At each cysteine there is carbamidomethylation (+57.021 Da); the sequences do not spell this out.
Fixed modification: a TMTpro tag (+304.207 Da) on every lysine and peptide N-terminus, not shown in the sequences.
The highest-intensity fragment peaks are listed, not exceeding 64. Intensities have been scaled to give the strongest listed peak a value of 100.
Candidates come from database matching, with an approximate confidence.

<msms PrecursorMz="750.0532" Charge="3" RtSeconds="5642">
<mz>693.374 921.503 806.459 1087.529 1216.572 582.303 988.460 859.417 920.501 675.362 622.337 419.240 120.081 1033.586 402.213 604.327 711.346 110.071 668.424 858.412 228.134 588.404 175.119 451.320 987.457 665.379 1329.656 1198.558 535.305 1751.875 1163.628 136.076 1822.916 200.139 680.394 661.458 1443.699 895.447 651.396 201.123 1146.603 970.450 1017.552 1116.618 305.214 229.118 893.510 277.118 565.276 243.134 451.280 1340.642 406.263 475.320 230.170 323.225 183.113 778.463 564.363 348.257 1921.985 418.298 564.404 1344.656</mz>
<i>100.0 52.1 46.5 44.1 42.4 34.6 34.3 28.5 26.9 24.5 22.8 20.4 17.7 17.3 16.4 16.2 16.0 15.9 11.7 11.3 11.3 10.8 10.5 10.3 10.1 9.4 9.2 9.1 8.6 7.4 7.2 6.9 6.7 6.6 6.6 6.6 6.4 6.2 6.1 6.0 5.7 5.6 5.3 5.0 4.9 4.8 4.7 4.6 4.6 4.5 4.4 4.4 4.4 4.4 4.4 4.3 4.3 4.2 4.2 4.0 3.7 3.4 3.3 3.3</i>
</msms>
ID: TESALNIEVEFEYPFR
Conf.: 0.99
Mods: only the fixed ones | Chemical formula: C97[13C]7H155N21[15N]2O32 | Theoretical neutral mass: 2247.1384 Da | Mass error: -0.3 ppm | Intensity explained: 54% | Bond coverage: 13 of 15 | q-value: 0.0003 | Protein's organism: Rattus norvegicus | Precursor neutral mass: 2247.138 Da | Order taken from the database: E8-V9, P14-F15
Peak assignments: 120.081 -> immonium F, 136.076 -> immonium Y, 175.119 -> y1, 200.139 -> LN-CO internal, 201.123 -> EV-CO internal, 228.134 -> LN internal, 229.118 -> EV internal, 243.134 -> IE internal, 277.118 -> EF internal, 305.214 -> tag ion, 402.213 -> y3-NH3, 406.263 -> b1, 419.240 -> y3, 535.305 -> b2, 565.276 -> y4-NH3, 582.303 -> y4, 604.327 -> b3-H2O, 622.337 -> b3, 665.379 -> a4, 675.362 -> b4-H2O, 693.374 -> b4, 711.346 -> y5, 778.463 -> a5, 806.459 -> b5, 858.412 -> y6, 920.501 -> b6, 987.457 -> y7, 1033.586 -> b7

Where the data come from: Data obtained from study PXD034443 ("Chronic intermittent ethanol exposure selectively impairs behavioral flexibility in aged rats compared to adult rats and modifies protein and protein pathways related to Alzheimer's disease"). This sample is of Rattus norvegicus origin. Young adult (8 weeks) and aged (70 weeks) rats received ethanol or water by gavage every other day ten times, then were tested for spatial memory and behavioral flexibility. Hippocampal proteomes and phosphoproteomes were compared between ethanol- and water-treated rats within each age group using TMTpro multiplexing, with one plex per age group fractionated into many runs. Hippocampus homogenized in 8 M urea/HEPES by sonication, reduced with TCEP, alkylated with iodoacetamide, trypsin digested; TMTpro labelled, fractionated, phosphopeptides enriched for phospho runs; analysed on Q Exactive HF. Sample conditions: material: hippocampus; time: aged (70 weeks old at start); tmt mix: ethanol gavage and water gavage rats; fraction: 22. The proteins were cleaved with trypsin. Which instrument? Q Exactive HF.